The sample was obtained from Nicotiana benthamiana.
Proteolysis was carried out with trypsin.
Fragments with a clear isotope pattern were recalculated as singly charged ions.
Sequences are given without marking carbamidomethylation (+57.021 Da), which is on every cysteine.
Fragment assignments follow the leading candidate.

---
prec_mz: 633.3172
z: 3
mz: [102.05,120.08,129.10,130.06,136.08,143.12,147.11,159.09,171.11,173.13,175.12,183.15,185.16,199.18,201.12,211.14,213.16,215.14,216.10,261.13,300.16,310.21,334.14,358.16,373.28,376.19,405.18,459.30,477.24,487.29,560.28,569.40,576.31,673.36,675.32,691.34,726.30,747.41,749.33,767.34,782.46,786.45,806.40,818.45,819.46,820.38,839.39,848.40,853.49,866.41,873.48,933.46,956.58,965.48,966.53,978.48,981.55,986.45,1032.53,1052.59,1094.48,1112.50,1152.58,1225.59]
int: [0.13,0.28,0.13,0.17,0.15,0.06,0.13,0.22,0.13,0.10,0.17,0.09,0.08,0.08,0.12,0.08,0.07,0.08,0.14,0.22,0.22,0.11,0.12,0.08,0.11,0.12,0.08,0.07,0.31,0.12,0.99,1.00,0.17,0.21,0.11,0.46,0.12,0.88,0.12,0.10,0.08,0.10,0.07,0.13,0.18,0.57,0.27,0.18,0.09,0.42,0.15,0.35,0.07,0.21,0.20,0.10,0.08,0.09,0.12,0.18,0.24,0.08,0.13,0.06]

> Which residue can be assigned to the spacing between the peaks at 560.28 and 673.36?
The spacing of 113.08 matches leucine or isoleucine (L/I), whose residue mass is 113.08.

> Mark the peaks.
175.12 y1; 376.19 y3; 560.28 y5; 673.36 y6; 786.45 y7; 873.48 y8; 726.30 b7; 839.39 b8; 1112.50 b10; 1225.59 b11; 1094.48 b10-H2O; 102.05 imm(E); 159.09 imm(W)

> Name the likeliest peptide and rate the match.
LHGDSSEIWSIIPSSNR [0.99]
Apparently also in the isolation window: NKM[Oxidation]EFTVVLEDVTSNR [z=3] - 477.24 y4; 576.31 y5; 691.34 y6; 767.34 b6; 820.38 y7; 866.41 b7; 933.46 y8; 965.48 b8; 1032.53 y9